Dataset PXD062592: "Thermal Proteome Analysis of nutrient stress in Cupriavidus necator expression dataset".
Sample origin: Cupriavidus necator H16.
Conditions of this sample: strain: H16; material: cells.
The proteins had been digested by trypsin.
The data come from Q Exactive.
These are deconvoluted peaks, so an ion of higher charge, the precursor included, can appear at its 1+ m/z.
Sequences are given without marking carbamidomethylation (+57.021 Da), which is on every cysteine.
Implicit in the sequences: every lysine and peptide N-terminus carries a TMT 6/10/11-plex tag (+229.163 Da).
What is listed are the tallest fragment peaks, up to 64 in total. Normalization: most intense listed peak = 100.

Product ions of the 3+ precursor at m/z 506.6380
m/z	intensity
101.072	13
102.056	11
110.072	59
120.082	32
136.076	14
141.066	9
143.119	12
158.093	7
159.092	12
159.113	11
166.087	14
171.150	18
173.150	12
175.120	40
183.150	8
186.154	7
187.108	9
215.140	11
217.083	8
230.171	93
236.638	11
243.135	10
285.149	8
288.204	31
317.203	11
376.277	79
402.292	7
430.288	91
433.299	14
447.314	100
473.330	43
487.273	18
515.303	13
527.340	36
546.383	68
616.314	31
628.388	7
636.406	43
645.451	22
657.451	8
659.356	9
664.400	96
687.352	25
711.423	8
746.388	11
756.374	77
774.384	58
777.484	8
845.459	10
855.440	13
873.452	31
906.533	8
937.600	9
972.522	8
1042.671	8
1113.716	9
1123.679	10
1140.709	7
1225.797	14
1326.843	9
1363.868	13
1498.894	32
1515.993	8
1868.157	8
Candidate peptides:
1. AGEEASVVVAK (0.99)
Monoisotopic mass: 1516.8867 Da
Mass error: +3.6 ppm
Share of listed intensity explained: 50%
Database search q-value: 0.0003
From protein: Chaperonin GroEL (groEL, Q0KDR7)
Taxon: Cupriavidus necator
Observed mass: 1516.892 Da
Peak labels: y1 +K (376.277), y2 +A (447.314), y3 +V (546.383), y4 +V (645.451), b3 +AGE (487.273), b4 +E (616.314), b5 +A (687.352), b6 +S (774.384), b7 +V (873.452), b8 +V (972.522), y2-NH3 (430.288), b6-H2O (756.374), b7-H2O (855.440), a5 (659.356), a6 (746.388), a7 (845.459), int. SV-CO (159.113), int. SV (187.108), imm. E (102.056), whole tag (230.171)